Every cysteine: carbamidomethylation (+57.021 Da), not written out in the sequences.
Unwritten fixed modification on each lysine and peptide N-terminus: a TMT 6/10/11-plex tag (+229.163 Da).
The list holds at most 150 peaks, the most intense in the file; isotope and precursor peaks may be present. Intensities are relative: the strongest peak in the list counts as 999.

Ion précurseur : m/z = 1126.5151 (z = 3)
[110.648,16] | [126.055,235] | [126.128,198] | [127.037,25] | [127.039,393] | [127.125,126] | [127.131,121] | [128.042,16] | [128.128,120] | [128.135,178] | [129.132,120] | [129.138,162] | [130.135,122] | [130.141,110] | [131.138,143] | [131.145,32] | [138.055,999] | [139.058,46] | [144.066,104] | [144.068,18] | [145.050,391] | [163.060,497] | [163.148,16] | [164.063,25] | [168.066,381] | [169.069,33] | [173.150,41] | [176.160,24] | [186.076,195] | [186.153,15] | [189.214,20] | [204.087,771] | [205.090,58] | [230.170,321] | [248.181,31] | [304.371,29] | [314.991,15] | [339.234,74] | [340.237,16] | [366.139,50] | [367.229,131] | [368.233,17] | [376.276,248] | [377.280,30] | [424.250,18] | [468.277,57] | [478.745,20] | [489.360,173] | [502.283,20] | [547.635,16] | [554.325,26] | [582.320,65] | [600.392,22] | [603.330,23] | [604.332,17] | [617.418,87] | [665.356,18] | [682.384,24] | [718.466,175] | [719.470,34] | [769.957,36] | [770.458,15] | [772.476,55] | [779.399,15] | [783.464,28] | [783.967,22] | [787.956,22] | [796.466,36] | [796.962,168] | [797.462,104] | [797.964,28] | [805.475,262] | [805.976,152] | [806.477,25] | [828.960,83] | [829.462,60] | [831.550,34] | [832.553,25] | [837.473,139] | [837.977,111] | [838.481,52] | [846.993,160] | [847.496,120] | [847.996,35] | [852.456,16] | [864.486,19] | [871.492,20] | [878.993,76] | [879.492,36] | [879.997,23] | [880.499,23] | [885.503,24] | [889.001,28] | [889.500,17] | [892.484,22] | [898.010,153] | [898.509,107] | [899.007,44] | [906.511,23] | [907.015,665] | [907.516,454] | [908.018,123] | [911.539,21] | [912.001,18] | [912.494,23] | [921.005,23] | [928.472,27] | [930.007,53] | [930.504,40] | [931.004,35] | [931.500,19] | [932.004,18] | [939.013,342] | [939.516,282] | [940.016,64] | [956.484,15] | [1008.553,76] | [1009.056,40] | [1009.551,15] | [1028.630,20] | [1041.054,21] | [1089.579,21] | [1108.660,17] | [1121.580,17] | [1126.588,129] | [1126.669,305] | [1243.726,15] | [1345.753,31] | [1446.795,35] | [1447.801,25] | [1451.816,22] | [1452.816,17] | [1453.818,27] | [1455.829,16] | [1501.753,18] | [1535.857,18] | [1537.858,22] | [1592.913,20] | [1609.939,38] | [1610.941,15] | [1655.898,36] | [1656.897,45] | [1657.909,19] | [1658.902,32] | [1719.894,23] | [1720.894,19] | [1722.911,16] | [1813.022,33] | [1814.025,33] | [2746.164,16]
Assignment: HTNM(ox)N(HexNAc2Hex8)LTQLK selected as M+1
Match confidence: 90%
Calculated mass: 3375.5150 Da
Matched intensity: 50%
Bonds covered: 8 of 9
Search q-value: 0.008
Precursor neutral mass: 3376.523 Da (M+1 peak)
Residues whose order the peaks leave open: M4-N5
Peak labels: 138.055 oxonium HexNAc fragment | 204.087 oxonium HexNAc | 168.066 oxonium HexNAc-2H2O | 939.013 Y1 2+ | 230.170 whole tag | 939.516 Y1 2+ isotope | 376.276 y(1) | 126.128 tag reporter | 186.076 oxonium HexNAc-H2O | 128.135 tag reporter | 718.466 y(4) | 489.360 y(2) | 129.138 tag reporter | 131.138 tag reporter | 837.473 Y0 2+ | 367.229 b(1) | 127.125 tag reporter | 130.135 tag reporter | 127.131 tag reporter | 128.128 tag reporter | 129.132 tag reporter | 837.977 Y0 2+ isotope | 130.141 tag reporter | 144.066 oxonium HexNAc fragment | 617.418 y(3) | 339.234 a(1) | 582.320 b(3) | 940.016 Y1 2+ 2nd isotope | 205.090 oxonium HexNAc isotope | 468.277 b(2) | 838.481 Y0 2+ 2nd isotope | 366.139 oxonium HexHexNAc | 139.058 oxonium HexNAc fragment isotope | 831.550 y(5) | 719.470 y(4) isotope | 169.069 oxonium HexNAc-2H2O isotope | 131.145 tag reporter | 377.280 y(1) isotope | 554.325 a(3) | 832.553 y(5) isotope | 600.392 y(3)-NH3 | 892.484 b(6)-CH4SO | 1028.630 y(7)-CH4SO | 478.745 b(6) 2+ | 665.356 b(4)-CH4SO | 1121.580 Y3 2+ | 368.233 b(1) isotope | 340.237 a(1) isotope | 779.399 b(5)-CH4SO | 956.484 b(6) | 1243.726 y(9)-CH4SO

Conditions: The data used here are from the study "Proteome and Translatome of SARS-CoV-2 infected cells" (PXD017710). Biological source: Homo sapiens. Sample details: run type: fraction series; material: cells; fraction: 6. The enzyme used for digestion was trypsin. Fragmentation: HCD; instrument: Q Exactive HF.